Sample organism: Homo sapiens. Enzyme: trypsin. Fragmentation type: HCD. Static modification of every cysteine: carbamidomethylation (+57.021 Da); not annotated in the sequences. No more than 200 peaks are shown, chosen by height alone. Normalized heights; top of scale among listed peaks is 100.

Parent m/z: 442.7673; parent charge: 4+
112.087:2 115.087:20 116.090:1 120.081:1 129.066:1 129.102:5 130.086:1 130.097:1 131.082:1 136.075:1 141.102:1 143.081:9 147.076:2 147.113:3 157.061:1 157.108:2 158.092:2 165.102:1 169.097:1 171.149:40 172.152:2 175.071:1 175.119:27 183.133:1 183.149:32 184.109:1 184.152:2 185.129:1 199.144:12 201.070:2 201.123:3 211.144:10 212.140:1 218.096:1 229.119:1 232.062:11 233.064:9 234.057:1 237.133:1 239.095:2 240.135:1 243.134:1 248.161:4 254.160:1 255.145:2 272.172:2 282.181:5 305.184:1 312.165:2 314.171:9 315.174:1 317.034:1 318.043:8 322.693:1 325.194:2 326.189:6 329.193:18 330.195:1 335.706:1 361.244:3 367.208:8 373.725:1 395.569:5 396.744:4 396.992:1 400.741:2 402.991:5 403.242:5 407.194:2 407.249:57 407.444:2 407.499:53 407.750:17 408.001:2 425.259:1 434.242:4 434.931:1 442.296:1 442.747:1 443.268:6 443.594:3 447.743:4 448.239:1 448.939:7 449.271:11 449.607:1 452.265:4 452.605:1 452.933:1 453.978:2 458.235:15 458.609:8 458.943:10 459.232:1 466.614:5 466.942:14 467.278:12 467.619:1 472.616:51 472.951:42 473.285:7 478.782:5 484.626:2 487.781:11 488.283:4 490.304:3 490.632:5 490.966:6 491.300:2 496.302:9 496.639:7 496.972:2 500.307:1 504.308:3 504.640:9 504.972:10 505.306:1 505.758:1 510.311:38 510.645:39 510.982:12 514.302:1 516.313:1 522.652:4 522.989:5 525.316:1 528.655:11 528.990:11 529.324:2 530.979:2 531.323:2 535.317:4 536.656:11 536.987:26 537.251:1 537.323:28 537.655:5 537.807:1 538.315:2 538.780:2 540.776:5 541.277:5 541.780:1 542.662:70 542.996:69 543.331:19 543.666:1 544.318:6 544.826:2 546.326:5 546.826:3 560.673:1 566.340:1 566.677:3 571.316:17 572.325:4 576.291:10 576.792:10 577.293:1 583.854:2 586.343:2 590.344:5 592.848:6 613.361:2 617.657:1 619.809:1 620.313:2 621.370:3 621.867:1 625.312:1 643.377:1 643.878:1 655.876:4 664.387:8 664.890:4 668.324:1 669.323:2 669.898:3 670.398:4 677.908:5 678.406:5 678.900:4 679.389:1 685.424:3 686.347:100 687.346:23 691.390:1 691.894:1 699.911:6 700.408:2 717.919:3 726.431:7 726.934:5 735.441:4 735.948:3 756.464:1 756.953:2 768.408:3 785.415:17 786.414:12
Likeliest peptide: AAPIAPRPPARPRLER (0.99)
Molecular formula: C78H134N28O19; Mass error: +1.2 ppm; Order not fixed by the main ion series: P6-R7, A10-R11, P12-E15
Explained peaks: 542.66 y14+++; 543.00 y14+++ isotope; 407.25 y14++++; 407.50 y14++++ isotope; 472.62 y12+++; 472.95 y12+++ isotope; 510.65 y13+++ isotope; 510.31 y13+++; 537.32 y9-H2O++; 175.12 y1+; 115.09 a2+; 543.33 y14+++ 2nd isotope; 407.75 y14++++ 2nd isotope; 510.98 y13+++ 2nd isotope; 449.27 y7++; 143.08 b2+; 664.39 y11-NH3++; 448.94 y11+++; 473.29 y12+++ 2nd isotope; 699.91 y12-NH3++; 282.18 int. API; 546.33 y9++; 670.40 y5+; 664.89 y11-NH3++ isotope; 546.83 y9++ isotope; 112.09 immonium R-NH3; 700.41 y12-NH3++ isotope; 157.11 y1-H2O+; 158.09 y1-NH3+; 408.00 y14++++ 3rd isotope; 543.67 y14+++ 3rd isotope; 212.14 a3+; 566.34 y15+++; 537.81 y9-NH3++; 240.14 b3+; 116.09 a2+ isotope; 335.71 y5++